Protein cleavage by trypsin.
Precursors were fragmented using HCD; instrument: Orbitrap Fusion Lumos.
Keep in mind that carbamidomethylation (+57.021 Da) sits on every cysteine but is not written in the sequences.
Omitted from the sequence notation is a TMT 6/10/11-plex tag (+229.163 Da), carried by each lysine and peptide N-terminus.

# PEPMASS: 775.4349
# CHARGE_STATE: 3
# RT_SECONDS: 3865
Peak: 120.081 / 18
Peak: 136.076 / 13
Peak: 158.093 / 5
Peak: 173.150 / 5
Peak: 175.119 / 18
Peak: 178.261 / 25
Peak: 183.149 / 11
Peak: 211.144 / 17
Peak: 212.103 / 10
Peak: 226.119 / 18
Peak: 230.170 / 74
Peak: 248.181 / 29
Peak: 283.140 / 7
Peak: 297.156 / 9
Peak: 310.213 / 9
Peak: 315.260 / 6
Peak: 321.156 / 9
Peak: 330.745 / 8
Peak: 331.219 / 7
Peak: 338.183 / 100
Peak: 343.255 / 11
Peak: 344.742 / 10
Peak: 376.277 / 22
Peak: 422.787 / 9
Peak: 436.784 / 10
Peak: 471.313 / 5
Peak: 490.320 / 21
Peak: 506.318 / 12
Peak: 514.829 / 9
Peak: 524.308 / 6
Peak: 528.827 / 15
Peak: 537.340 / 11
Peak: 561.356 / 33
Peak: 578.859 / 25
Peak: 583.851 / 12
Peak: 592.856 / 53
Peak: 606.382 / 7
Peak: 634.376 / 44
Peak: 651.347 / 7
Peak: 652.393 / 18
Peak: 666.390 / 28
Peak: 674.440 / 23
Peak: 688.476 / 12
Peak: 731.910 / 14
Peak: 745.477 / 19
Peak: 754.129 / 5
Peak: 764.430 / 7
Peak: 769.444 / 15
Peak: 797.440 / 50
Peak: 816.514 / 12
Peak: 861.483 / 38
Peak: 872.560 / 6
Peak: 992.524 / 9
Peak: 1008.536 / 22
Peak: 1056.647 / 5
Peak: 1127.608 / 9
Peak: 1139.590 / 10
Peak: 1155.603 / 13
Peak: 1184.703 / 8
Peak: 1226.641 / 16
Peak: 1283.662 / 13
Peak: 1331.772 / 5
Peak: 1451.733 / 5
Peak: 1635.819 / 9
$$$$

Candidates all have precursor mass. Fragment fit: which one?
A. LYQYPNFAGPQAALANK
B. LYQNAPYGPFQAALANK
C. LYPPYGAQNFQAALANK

The answer is LYQYPNFAGPQAALANK, option A. For the b and y ions, the match counts are 15 for A, 9 for B and 8 for C.

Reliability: very high
Matched peaks: 230.170: cleaved tag, 797.440: b4, 634.376: b3, 561.356: y3, 674.440: y4, 1008.536: b6, 376.277: y1, 490.320: y2, 745.477: y5, 120.081: immonium F, 226.119: internal-AGP, 1226.641: b8, 769.444: a4, 1283.662: b9, 1155.603: b7, 136.076: immonium Y, 816.514: y6, 506.318: b2, 343.255: b1, 1127.608: a7, 297.156: internal-PQA, 283.140: internal-GPQ, 606.382: a3, 764.430: y13++, 315.260: a1
Looks chimeric with: TKPSPSQFMPLVVDYR [z=3] - 175.119: y1, 338.183: y2, 651.347: y5, 688.476: b2, 861.483: y7, 872.560: b4, 992.524: y8, 1056.647: b6, 1139.590: y9, 1184.703: b7, 1331.772: b8, 1451.733: y12, 1635.819: y14